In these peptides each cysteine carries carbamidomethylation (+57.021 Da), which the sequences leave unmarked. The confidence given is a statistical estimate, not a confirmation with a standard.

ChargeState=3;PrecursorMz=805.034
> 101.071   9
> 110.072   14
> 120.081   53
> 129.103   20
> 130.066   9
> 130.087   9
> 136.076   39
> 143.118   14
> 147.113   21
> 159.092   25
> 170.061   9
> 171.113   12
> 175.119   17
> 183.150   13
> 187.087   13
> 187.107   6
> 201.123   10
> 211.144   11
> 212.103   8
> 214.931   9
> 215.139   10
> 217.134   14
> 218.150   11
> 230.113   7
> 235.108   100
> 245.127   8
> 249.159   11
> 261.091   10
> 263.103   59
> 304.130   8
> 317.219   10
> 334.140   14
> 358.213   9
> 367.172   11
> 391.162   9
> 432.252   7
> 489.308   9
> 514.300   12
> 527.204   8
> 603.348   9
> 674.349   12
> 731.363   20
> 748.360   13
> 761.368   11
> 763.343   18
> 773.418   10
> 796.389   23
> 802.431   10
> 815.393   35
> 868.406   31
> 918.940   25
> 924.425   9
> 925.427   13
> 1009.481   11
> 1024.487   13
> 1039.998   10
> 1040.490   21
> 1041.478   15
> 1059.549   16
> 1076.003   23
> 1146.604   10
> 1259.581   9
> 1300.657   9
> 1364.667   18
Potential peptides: {"DFAGWTPLHEACNVGYYDVAK": "near certain"}
Chemical formula: C110H153N27O33S
Monoisotopic mass: 2412.0845 Da
Matched intensity: 59%
Cleavages seen: 12 of 20
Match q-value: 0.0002
Residues whose order the peaks leave open: D1-F2, P7-L8, H9-E10, A11-V14, G15-Y17
Peaks accounted for:
y1	147.11
y2	218.15
y3	317.22
y4	432.25
y7	815.39
y11	1259.58
y13^2	763.34
y15^2	868.41
y16^2	918.94
y18^2	1040.49
y19^2	1076.00
b2	263.10
b3	334.14
b4	391.16
y1-H2O	129.10
y1-NH3	130.09
y2-NH3	201.12
a2	235.11
int. VA-CO	143.12
int. VA	171.11
int. PL-CO	183.15
int. PL	211.14
imm. H	110.07
imm. F	120.08
imm. Y	136.08
imm. W	159.09

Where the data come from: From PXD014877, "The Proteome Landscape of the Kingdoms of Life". Recorded for this sample: organism: Gallus gallus; fraction: high-pH fraction 7. Cleavage enzyme: trypsin. Acquired on Q Exactive with HCD.